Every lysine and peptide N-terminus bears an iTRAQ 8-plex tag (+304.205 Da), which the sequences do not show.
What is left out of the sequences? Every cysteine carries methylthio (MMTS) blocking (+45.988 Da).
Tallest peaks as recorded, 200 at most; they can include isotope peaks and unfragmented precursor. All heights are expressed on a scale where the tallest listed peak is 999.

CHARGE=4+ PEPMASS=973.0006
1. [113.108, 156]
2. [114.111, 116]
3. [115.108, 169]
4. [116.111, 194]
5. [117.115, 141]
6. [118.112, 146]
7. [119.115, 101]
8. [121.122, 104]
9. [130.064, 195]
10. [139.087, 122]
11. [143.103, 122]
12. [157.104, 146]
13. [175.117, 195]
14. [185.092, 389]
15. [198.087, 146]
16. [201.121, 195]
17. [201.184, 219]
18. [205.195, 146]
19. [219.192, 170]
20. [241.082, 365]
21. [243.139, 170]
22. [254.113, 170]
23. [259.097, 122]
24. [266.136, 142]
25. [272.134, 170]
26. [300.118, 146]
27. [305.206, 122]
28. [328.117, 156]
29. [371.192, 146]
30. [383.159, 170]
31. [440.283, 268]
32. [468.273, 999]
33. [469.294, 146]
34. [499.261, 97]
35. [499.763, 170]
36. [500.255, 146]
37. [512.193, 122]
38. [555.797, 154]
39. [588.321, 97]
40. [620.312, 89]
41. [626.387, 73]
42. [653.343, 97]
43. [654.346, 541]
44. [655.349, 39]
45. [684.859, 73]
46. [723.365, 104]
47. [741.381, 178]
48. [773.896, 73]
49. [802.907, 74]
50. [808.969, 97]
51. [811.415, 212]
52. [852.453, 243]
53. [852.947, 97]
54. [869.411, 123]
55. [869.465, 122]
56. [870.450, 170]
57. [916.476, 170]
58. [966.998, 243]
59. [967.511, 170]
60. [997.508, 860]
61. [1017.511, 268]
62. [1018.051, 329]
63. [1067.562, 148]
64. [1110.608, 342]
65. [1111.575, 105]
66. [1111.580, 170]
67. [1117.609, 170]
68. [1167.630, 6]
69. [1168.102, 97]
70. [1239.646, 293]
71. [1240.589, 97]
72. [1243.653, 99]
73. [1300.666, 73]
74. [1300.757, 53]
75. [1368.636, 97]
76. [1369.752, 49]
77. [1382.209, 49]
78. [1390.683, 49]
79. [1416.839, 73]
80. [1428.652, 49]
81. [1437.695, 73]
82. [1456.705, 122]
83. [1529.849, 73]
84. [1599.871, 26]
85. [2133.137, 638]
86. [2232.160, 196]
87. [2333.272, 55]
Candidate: YWSQQIEESTTVVTTQSAEVGAAETTLTELRR
Chance of being right: 0.90
Modified residues: only the fixed ones
Elemental formula: C160[13C]7H270N45[15N]O60
Share of listed intensity explained: 49%
Backbone bonds with an ion: 14 of 31
Source protein: Keratin, type I cytoskeletal 18 (KRT18, P05783)
Position in protein: 270-301
Taxon: Homo sapiens
Observed mass: 3887.973 Da
Marked peaks: reporter ion (113.11); reporter ion (114.11); reporter ion (115.11); reporter ion (116.11); reporter ion (117.12); reporter ion (118.11); reporter ion (119.12); reporter ion (121.12); y1 (175.12); int. TV (201.12); int. QIE (371.19); a1 (440.28); b1 (468.27); b2 (654.35); b2 isotope (655.35); b3-H2O (723.37); b3 (741.38); y16 2+ (852.45); y17 2+ (916.48); y18 2+ (967.00); b5 (997.51); y19 2+ (1017.51); b6 (1110.61); b7 (1239.65); y11-NH3 (1243.65); y12-NH3 (1300.67); b9-H2O (1437.70); y20 (2133.14); y21 (2232.16); y22 (2333.27)

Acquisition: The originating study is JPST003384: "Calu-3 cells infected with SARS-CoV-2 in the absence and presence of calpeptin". The material is from Homo sapiens. Recorded for this sample: strain: Calu-3; material: cells. The digesting enzyme was trypsin. Instrument = TripleTOF 5600.